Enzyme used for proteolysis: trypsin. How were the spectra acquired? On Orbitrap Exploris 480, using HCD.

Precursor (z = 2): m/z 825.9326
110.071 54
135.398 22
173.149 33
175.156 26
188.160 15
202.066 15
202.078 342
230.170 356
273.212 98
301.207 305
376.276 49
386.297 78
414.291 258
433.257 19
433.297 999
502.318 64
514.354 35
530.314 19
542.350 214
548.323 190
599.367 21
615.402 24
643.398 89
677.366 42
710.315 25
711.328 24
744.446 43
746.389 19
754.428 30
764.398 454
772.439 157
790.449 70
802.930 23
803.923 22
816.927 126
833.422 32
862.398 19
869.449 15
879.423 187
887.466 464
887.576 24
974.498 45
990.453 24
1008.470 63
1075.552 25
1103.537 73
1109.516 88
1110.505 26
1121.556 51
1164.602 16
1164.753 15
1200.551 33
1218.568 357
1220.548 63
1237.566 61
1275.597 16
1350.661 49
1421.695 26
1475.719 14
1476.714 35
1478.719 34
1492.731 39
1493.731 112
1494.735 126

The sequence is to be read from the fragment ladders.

Charge 2+ and m/z 825.9326 put the neutral mass of the precursor at 1649.851 Da.

The y ladder begins at 19.018 (water plus a proton) and is read from the C-terminus:
y1 376.276: +357.258 = K(+229.16)
y2 433.297: +57.021 = G
y3 548.323: +115.026 = possibly D
y4 677.366: +129.043 = E
y5 764.398: +87.032 = S
y6 879.423: +115.025 = possibly D
y7 1008.470: +129.047 = E
y8 1109.516: +101.046 = T
y9 1237.566: +128.050 = Q
y10 1350.661: +113.095 = L/I
From: last y ion; to: whole peptide (MH+); difference: 300.20 = A with the terminal +229.16

b-ion series, N-terminus onward, starting at 1.007 (a proton):
b1 301.207: +300.200 = A with the terminal +229.16
b2 414.291: +113.084 = L/I
b3 542.350: +128.059 = Q
b4 643.398: +101.048 = T
b5 772.439: +129.041 = E
b6 887.466: +115.027 = possibly D
b7 974.498: +87.032 = S
b8 1103.537: +129.039 = E
b9 1218.568: +115.031 = possibly D
b10 1275.597: +57.029 = G
Taking water and the last b ion from MH+ leaves 357.25 = K(+229.16)

Result: (+229.16)-ALQTE<115.027>SE<115.031>GK(+229.16), incomplete where a mass is shown. Leu and Ile weigh the same, so both are written L.

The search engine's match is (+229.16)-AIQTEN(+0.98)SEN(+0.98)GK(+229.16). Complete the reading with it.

115.027: N(+0.98), 115.027 by calculation
115.031: N(+0.98), 115.027 by calculation
Total: 1649.851 Da calculated, 1649.851 Da from the precursor.

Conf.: high
Annotation: 230.170 = cleaved tag | 273.212 = a1 | 301.207 = b1 | 376.276 = y1 | 386.297 = a2 | 414.291 = b2 | 433.297 = y2 | 514.354 = a3 | 530.314 = y3-H2O | 542.350 = b3 | 548.323 = y3 | 615.402 = a4 | 643.398 = b4 | 677.366 = y4 | 744.446 = a5 | 746.389 = y5-H2O | 754.428 = b5-H2O | 764.398 = y5 | 772.439 = b5 | 816.927 = parent-H2O++ | 862.398 = y6-NH3 | 869.449 = b6-H2O | 879.423 = y6 | 887.466 = b6 | 974.498 = b7 | 990.453 = y7-H2O | 1008.470 = y7 | 1075.552 = a8 | 1103.537 = b8 | 1109.516 = y8 | 1200.551 = b9-H2O | 1218.568 = b9 | 1220.548 = y9-NH3 | 1237.566 = y9 | 1275.597 = b10 | 1350.661 = y10